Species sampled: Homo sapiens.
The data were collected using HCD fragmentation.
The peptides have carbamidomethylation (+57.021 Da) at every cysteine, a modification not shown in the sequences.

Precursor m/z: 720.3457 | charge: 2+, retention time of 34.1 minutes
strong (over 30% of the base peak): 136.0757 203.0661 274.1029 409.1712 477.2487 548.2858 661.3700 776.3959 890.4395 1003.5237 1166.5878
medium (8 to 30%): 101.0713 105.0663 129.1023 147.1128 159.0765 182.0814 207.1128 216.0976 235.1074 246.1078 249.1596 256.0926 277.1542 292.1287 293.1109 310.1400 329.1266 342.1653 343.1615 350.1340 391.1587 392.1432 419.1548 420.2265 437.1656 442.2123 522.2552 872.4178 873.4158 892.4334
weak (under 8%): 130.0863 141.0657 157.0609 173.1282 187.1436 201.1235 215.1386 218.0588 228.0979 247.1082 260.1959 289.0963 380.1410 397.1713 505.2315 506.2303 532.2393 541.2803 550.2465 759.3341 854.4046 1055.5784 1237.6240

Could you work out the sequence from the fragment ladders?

Neutral precursor mass: 1438.677 Da, from m/z 720.3457 at charge 2+.

y ions read from the C-terminal end; the starting point is water plus a proton (19.018):
y1 147.1128: +128.0950 = K
y2 260.1959: +113.0831 = L/I
y3 420.2265: +160.0306 = C(+57.02)
y4 477.2487: +57.0222 = G
y5 548.2858: +71.0371 = A
y6 661.3700: +113.0842 = L/I
y7 776.3959: +115.0259 = D
y8 890.4395: +114.0436 = N
y9 1003.5237: +113.0842 = L/I
y10 1166.5878: +163.0641 = Y
y11 1237.6240: +71.0362 = A
Beyond the last y ion, up to the whole peptide (MH+): 202.06 = a gap consistent with A + M, or D + S

Stepping through the b ions from the N-terminus, beginning from a proton (1.007):
b2 203.0661: +202.0588 = a gap consistent with A + M, or D + S
b3 274.1029: +71.0368 = A
b4 437.1656: +163.0627 = Y
b5 550.2465: +113.0809 = L/I

Reading, N- to C-terminus: (202.0588 Da)AYLNDLAGCLK (unresolved stretches are given as masses). Any L could be I.

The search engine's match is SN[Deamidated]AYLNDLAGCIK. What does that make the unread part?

SN[Deamidated] weighs 202.059, for the gap of 202.0588.
Whole peptide: calculated 1438.676 Da, measured 1438.677.

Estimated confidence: very high, 99%
Labelled peaks:
147.1128 y1 +K
260.1959 y2 +I
420.2265 y3 +C
477.2487 y4 +G
548.2858 y5 +A
661.3700 y6 +L
776.3959 y7 +D
890.4395 y8 +N
1003.5237 y9 +L
1166.5878 y10 +Y
1237.6240 y11 +A
203.0661 b2 +SN[Deamidated]
274.1029 b3 +A
437.1656 b4 +Y
550.2465 b5 +L
129.1023 y1-H2O
130.0863 y1-NH3
873.4158 y8-NH3
256.0926 b3-H2O
419.1548 b4-H2O
532.2393 b5-H2O
246.1078 a3
409.1712 a4
522.2552 a5
207.1128 int AY-CO
218.0588 int GC
235.1074 int AY
249.1596 int YL-CO
277.1542 int YL
289.0963 int AGC
343.1615 int LND
350.1340 int N[Deamidated]AY
136.0757 imm. Y